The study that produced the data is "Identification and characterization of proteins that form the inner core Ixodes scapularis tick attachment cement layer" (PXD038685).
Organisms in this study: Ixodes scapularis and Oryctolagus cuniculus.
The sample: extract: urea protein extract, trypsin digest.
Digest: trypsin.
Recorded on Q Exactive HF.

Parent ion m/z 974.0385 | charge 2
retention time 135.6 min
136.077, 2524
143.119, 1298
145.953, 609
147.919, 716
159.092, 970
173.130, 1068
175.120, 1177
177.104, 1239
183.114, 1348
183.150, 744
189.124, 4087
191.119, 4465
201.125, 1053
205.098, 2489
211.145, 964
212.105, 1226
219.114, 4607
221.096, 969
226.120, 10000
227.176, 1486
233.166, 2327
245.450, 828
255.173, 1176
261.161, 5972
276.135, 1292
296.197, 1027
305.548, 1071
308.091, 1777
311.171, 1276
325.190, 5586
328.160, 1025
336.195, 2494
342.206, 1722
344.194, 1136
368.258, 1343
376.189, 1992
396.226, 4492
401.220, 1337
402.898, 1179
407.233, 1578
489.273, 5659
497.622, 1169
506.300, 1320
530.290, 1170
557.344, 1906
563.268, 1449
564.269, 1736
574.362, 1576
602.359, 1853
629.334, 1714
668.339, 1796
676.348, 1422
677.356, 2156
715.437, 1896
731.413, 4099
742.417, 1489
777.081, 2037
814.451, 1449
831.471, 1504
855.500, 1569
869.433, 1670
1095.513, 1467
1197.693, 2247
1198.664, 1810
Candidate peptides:
#1 LFLDLLSAAGTNPQVAFGL	99%
Mods: none; Monoisotopic mass: 1946.0513 Da; Matched intensity: 40%; Source protein: Hemelipoglycoprotein, putative (IscW_ISCW021709, B7Q406); Protein positions: 386-404; Observed mass: 1946.062 Da; Order taken from the database: L1-F2, L3-D4, S7-N12, P13-Q14, G18-L19
Peak labels:
y2	189.12
a2	233.17
b2	261.16
int AFG	276.14
int PQV	325.19
y3	336.20
int LDL	342.21
int FLD	376.19
int PQVA	396.23
y4	407.23
b4	489.27
y5	506.30
a5	574.36
b5	602.36
b6	715.44
y7	731.41
b8-H2O	855.50
b12-H2O	1198.66